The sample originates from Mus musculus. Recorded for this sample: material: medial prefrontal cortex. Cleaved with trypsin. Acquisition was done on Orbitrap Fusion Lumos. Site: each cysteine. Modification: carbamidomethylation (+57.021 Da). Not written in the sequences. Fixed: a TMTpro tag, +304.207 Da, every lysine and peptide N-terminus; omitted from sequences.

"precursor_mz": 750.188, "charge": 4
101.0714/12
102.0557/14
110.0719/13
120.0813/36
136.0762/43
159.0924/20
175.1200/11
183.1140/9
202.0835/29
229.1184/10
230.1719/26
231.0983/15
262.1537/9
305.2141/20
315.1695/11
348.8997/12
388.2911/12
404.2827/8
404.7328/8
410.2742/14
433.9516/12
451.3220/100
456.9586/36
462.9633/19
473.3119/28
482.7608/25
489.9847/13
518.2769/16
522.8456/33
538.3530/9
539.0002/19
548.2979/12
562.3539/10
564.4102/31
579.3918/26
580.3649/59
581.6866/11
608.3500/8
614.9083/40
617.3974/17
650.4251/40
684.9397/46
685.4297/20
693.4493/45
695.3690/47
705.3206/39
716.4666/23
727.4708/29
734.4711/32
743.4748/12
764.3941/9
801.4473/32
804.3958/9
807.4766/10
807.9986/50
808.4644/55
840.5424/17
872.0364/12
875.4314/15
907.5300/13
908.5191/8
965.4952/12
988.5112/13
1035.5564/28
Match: KAHVLAASVEQATENFLEK (99%)
Elemental formula: C116[13C]21H224N28[15N]6O39
Calculated monoisotopic mass: 2996.7117 Da
Share of listed intensity explained: 52%
Backbone bonds with an ion: 13 of 18
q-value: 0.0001
Source protein: Catenin alpha-1 (Ctnna1, P26231)
Protein's organism: Mus musculus
Precursor neutral mass: 2996.723 Da
Residues whose order the peaks leave open: K1-A2, A12-F16
Peak assignments:
101.0714/12 = immonium Q
102.0557/14 = immonium E
110.0719/13 = immonium H
120.0813/36 = immonium F
136.0762/43 = none
159.0924/20 = none
175.1200/11 = none
183.1140/9 = none
202.0835/29 = none
229.1184/10 = int(VE)
230.1719/26 = none
231.0983/15 = int(TE)
262.1537/9 = none
305.2141/20 = tag ion
315.1695/11 = none
348.8997/12 = b4+++
388.2911/12 = none
404.2827/8 = none
404.7328/8 = none
410.2742/14 = b6+++
433.9516/12 = b7+++
451.3220/100 = y1+
456.9586/36 = none
462.9633/19 = b8+++
473.3119/28 = b3++
482.7608/25 = none
489.9847/13 = none
518.2769/16 = none
522.8456/33 = b4++
538.3530/9 = none
539.0002/19 = b10+++
548.2979/12 = y17++++
562.3539/10 = y2-H2O+
564.4102/31 = none
579.3918/26 = b5++
580.3649/59 = y2+
581.6866/11 = b11+++
608.3500/8 = none
614.9083/40 = b6++
617.3974/17 = none
650.4251/40 = b7++
684.9397/46 = b8-H2O++
685.4297/20 = b8-NH3++
693.4493/45 = y3+
695.3690/47 = none
705.3206/39 = none
716.4666/23 = none
727.4708/29 = none
734.4711/32 = b9-H2O++
743.4748/12 = b9++
764.3941/9 = none
801.4473/32 = none
804.3958/9 = none
807.4766/10 = none
807.9986/50 = b10++
808.4644/55 = none
840.5424/17 = none
872.0364/12 = none
875.4314/15 = none
907.5300/13 = none
908.5191/8 = none
965.4952/12 = none
988.5112/13 = none
1035.5564/28 = none